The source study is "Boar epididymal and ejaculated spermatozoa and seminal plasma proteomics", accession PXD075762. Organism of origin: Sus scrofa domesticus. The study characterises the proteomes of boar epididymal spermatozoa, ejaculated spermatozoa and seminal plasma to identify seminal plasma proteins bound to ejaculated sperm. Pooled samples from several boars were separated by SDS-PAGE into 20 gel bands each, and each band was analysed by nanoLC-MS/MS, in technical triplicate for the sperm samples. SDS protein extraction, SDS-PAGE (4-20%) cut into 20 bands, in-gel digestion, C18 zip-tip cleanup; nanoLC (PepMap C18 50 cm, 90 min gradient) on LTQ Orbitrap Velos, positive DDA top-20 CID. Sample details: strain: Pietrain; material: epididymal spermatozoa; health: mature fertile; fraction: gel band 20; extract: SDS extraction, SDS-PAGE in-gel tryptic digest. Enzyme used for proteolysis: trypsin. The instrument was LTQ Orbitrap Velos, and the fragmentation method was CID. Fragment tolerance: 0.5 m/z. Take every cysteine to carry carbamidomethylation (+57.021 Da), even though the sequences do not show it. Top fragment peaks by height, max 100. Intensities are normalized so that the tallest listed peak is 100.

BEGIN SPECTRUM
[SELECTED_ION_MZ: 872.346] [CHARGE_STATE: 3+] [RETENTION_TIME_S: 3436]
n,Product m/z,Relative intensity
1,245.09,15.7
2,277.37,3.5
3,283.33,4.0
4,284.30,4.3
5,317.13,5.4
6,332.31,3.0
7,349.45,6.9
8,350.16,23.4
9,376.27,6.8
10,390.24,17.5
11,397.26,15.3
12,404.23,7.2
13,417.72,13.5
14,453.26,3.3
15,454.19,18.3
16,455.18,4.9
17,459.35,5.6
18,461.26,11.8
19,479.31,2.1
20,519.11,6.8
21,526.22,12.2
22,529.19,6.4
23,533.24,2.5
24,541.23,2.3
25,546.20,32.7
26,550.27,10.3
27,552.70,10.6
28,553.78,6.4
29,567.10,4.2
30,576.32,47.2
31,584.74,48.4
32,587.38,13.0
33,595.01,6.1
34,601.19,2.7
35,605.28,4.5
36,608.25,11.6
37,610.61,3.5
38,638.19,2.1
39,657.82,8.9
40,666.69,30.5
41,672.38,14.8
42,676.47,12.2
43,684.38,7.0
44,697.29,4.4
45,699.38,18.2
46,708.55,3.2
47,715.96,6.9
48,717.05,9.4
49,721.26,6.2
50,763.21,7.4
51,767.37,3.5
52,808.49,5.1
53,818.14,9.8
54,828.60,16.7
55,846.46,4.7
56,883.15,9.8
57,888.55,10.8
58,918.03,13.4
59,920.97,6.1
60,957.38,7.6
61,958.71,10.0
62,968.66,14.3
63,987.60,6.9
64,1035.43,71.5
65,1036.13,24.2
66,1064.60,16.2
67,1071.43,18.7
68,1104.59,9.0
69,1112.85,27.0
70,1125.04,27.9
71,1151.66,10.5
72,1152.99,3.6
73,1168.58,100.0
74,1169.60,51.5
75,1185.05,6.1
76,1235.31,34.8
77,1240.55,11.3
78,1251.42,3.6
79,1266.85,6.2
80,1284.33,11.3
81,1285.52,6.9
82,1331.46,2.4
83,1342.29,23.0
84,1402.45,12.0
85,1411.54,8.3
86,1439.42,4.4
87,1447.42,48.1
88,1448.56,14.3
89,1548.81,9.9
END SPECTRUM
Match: DFSPVCGSDM(ox)ATYPNECTLCM(ox)K (prob. 0.99)
Formula: C106H163N27O40S5
Bonds covered: 12 of 21
Residues whose order the peaks leave open: D1-S3, P4-V5, C6-G7, S8-A11, C17-T18, C20-M21
Peaks accounted for:
454.19: y3
567.10: y4
284.30: y4 2+
828.60: y6
957.38: y7
479.31: y7 2+
1071.43: y8
1168.58: y9
584.74: y9 2+
1331.46: y10
666.69: y10 2+
717.05: y11 2+
1035.43: y17 2+
350.16: b3
546.20: b5
763.21: b7
1284.33: b12
1447.42: b13
1235.31: b21 2+
550.27: y4-NH3
918.03: y15-H2O 2+
245.09: b2-H2O
455.18: y3 isotope
1169.60: y9 isotope
1285.52: b12 isotope
1448.56: b13 isotope